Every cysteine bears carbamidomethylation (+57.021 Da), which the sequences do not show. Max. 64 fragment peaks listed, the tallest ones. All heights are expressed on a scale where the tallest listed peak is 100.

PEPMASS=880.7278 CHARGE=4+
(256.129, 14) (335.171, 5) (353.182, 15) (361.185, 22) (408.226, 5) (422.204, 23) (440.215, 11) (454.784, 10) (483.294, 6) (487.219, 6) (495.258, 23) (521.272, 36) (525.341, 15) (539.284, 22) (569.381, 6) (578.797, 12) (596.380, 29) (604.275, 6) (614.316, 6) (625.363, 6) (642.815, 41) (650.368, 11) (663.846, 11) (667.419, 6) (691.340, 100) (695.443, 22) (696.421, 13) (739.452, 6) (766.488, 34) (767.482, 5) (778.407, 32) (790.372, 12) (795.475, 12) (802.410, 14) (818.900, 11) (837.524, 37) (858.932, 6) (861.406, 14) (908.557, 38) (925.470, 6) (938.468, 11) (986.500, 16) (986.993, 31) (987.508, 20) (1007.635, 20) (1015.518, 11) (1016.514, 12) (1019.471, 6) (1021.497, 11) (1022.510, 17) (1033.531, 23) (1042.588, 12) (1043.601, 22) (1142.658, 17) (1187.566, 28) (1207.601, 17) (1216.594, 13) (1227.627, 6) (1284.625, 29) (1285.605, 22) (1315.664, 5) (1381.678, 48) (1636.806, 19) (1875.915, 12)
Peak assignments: 361.185: y_3, 604.275: y_5, 790.372: y_7, 861.406: y_8, 1019.471: y_10, 1187.566: y_12, 1284.625: y_13, 642.815: y_13^2+, 1381.678: y_14, 691.340: y_14^2+, 1636.806: y_17, 818.900: y_17^2+, 1875.915: y_20, 938.468: y_20^2+, 1207.601: y_26^2+, 525.341: b_6, 596.380: b_7, 695.443: b_8, 766.488: b_9, 837.524: b_10, 908.557: b_11, 1007.635: b_12, 422.204: y_8-H2O^2+, 1022.510: y_22-H2O^2+, 256.129: internal PSA, 353.182: internal PPSA, 408.226: internal PAAPA, 440.215: internal PPSAS, 495.258: internal PAAPAS, 521.272: internal PPPASA, 539.284: internal PPSASV
Putative peptide: VLVAAAAVAAAVVPPSASVPAAPASPPPASAASVQDGER [90%]
PTMs: none
Molecular formula: C155H255N43O50
Mass error: +2.5 ppm
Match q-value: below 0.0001
Observed mass: 3518.882 Da
Order taken from the database: V1-A6, P14-V19, P20-A22, P23-S25, P28-A29, S30-A31, S33-V34, Q35-D36, G37-R39

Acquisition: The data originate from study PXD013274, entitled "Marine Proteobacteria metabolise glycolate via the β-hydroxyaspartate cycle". The sample under study is from Paracoccus denitrificans PD1222. The digesting enzyme was trypsin. MS instrument: Q Exactive.